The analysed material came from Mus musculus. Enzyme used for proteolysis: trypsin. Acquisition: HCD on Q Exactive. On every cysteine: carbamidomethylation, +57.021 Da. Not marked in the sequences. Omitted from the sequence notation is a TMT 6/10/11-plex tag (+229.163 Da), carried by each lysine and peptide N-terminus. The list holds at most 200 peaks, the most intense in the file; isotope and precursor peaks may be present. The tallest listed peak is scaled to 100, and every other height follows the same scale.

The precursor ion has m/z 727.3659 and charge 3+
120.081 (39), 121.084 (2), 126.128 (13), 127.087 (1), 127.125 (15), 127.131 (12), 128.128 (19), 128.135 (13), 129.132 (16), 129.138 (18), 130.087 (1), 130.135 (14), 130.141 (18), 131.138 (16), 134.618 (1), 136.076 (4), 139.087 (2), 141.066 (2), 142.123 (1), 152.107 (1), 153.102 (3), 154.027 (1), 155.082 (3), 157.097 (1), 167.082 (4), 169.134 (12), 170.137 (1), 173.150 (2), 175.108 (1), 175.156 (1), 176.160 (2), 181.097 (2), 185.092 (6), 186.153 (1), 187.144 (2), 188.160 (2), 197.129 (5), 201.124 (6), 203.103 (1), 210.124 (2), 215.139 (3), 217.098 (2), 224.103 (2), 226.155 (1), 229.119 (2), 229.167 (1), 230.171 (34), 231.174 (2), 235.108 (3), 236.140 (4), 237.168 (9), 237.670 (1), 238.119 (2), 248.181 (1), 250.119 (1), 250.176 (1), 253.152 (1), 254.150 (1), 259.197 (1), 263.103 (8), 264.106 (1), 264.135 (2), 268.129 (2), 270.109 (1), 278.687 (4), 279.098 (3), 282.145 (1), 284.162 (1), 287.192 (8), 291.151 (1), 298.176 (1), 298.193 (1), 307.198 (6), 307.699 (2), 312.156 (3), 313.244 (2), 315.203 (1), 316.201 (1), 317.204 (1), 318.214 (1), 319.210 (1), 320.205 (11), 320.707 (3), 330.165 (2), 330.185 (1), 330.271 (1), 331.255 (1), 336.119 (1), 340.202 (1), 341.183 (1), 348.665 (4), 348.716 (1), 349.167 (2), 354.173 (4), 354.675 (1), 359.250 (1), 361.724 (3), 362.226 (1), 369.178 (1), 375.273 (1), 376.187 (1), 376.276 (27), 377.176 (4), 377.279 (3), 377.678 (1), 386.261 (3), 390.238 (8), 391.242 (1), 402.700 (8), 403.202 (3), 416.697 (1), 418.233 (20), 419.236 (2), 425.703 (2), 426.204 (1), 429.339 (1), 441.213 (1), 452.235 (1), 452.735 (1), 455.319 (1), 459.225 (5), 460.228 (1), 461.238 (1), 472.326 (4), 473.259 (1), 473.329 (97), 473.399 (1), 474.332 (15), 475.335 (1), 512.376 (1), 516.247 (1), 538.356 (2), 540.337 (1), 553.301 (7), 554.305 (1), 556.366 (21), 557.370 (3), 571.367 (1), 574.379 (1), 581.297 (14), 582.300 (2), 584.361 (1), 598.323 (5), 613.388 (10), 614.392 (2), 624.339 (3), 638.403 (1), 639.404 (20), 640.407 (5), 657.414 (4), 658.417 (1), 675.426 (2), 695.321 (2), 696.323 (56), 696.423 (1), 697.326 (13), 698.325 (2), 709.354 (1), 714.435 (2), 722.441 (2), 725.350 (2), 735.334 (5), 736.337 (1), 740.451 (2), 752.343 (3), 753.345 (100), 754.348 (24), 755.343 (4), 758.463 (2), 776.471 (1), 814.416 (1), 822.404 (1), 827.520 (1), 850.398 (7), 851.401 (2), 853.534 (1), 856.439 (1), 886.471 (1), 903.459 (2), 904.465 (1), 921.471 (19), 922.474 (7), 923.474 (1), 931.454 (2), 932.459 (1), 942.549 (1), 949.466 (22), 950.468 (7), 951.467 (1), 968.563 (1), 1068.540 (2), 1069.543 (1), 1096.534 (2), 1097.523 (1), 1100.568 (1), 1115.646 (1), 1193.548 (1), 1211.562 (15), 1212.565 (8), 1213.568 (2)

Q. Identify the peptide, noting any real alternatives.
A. GMYDGPVFDLTTT[Phospho]PK
Certainty: fairly confident
Not ruled out: GMYDGPVFDLT[Phospho]TTPK - doubtful
Same sequence; the site is what is uncertain.

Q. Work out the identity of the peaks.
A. 753.345 [b5] | 473.329 [y2] | 696.323 [b4] | 120.081 [immonium F] | 230.171 [cleaved tag] | 376.276 [y1] | 754.348 [b5+i] | 949.466 [b7] | 556.366 [y3-H3PO4] | 418.233 [b2] | 128.128 [tag reporter] | 921.471 [a7] | 129.138 [tag reporter] | 130.141 [tag reporter] | 129.132 [tag reporter] | 131.138 [tag reporter] | 474.332 [y2+i] | 1211.562 [b9] | 127.125 [tag reporter] | 130.135 [tag reporter] | 581.297 [b3] | 697.326 [b4+i] | 126.128 [tag reporter] | 128.135 [tag reporter] | 169.134 [internal PV-CO] | 127.131 [tag reporter] | 237.168 [y2(2+)] | 390.238 [a2] | 263.103 [internal FD] | 287.192 [b1] | 1212.565 [b9+i] | 850.398 [b6] | 950.468 [b7+i] | 922.474 [a7+i] | 553.301 [a3] | 201.124 [internal DL-CO] | 185.092 [internal TT-H2O] | 459.225 [internal PVFD] | 197.129 [internal PV] | 735.334 [b5-H2O] | 278.687 [y3-H3PO4(2+)] | 657.414 [y4-H3PO4] | 136.076 [immonium Y] | 557.370 [y3-H3PO4+i] | 235.108 [internal FD-CO] | 215.139 [internal LT] | 279.098 [internal YD] | 155.082 [internal GP] | 312.156 [internal DLT-H2O] | 377.279 [y1+i] | 419.236 [b2+i] | 1096.534 [b8] | 582.300 [b3+i] | 1213.568 [b9+2i] | 229.119 [internal DL] | 931.454 [b7-H2O] | 231.174 [cleaved tag+i] | 851.401 [b6+i] | 121.084 [immonium F+i] | 330.165 [internal DLT] | 725.350 [a5] | 698.325 [b4+2i] | 187.144 [internal LT-CO] | 1068.540 [a8] | 758.463 [y5-H3PO4] | 237.670 [y2(2+)+i] | 455.319 [y2-H2O] | 259.197 [a1] | 127.087 [internal GP-CO] | 736.337 [b5-H2O+i] | 951.467 [b7+2i] | 254.150 [internal GPV] | 270.109 [internal DGP] | 376.187 [internal FDL] | 554.305 [a3+i] | 932.459 [b7-H2O+i] | 658.417 [y4-H3PO4+i] | 359.250 [y1-NH3] | 475.335 [y2+2i] | 1069.543 [a8+i] | 264.106 [internal FD+i] | 203.103 [internal TT] | 856.439 [y5] | 923.474 [a7+2i] | 336.119 [internal YDG] | 460.228 [internal PVFD+i] | 1193.548 [b9-H2O] | 369.178 [internal DGPV] | 170.137 [internal PV-CO+i] | 175.108 [internal TT-CO] | 822.404 [a6] | 391.242 [a2+i]